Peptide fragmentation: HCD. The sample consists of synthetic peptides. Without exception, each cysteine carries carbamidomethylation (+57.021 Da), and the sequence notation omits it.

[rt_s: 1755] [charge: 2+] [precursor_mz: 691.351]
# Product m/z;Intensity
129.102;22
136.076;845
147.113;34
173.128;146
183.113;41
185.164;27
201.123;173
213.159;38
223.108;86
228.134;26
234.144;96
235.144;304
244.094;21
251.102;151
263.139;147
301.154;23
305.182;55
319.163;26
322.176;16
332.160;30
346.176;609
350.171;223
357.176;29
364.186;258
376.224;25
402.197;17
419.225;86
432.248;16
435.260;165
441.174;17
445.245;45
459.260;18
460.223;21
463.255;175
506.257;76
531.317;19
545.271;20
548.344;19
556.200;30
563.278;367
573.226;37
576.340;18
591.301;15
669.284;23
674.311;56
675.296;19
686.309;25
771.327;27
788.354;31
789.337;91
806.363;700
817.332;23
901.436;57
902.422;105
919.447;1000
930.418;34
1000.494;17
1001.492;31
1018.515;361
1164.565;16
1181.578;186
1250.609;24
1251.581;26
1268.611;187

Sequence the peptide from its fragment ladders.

For precursor m/z 691.351 and charge 2+: neutral mass 1380.687 Da.

y series, read from the C-terminus, beginning at water plus a proton (19.018):
y1 147.113: +128.095 = K
y2 234.144: +87.031 = S
y3 305.182: +71.038 = A
y4 419.225: +114.043 = N
y5 506.257: +87.032 = S
y6 563.278: +57.021 = G
y8 806.363: +243.085 = a gap that may be D + Q, or E + N, or G + W (this step gives no order)
y9 919.447: +113.084 = L/I
y10 1018.515: +99.068 = V
y11 1181.578: +163.063 = Y
y12 1268.611: +87.033 = S
The whole peptide (MH+) lies 113.08 above the last y ion, matching L/I

b ions read from the N-terminal end; the starting point is a proton (1.007):
b2 201.123: +200.116 = a gap that may be L/I + S, or T + V (this step gives no order)
b3 364.186: +163.063 = Y
b4 463.255: +99.069 = V
b5 576.340: +113.085 = L/I

The steps fix LSYVL<gap 243.085>GSNASK, where a mass stands for residues that they leave open. I and L are not distinguished.

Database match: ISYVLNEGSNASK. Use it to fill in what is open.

The gap of 243.085 is NE, calculated 243.086.
Calculated mass 1380.689 Da; observed 1380.687 Da.

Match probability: 99%
Annotated peaks: y1-H2O = 129.10 | Imm-Y = 136.08 | y1 = 147.11 | a2 = 173.13 | b2-H2O = 183.11 | internal VL-CO = 185.16 | b2 = 201.12 | internal VL = 213.16 | internal SY-CO = 223.11 | internal LN = 228.13 | y2 = 234.14 | internal YV-CO = 235.14 | internal NE = 244.09 | internal SY = 251.10 | internal YV = 263.14 | y3 = 305.18 | internal SYV-H2O = 332.16 | b3-H2O = 346.18 | internal SYV = 350.17 | internal LNE = 357.18 | b3 = 364.19 | internal YVL = 376.22 | y4-NH3 = 402.20 | y4 = 419.23 | a4 = 435.26 | b4-H2O = 445.25 | y9^2+ = 460.22 | b4 = 463.26 | y5 = 506.26 | y6-H2O = 545.27 | a5 = 548.34 | y6 = 563.28 | b5 = 576.34 | y7-H2O = 674.31 | y7-NH3 = 675.30 | y8-H2O = 788.35 | y8-NH3 = 789.34 | y8 = 806.36 | y9-H2O = 901.44 | y9-NH3 = 902.42 | y9 = 919.45 | y10-NH3 = 1001.49 | y10 = 1018.52 | y11 = 1181.58 | y12-H2O = 1250.61 | y12-NH3 = 1251.58 | y12 = 1268.61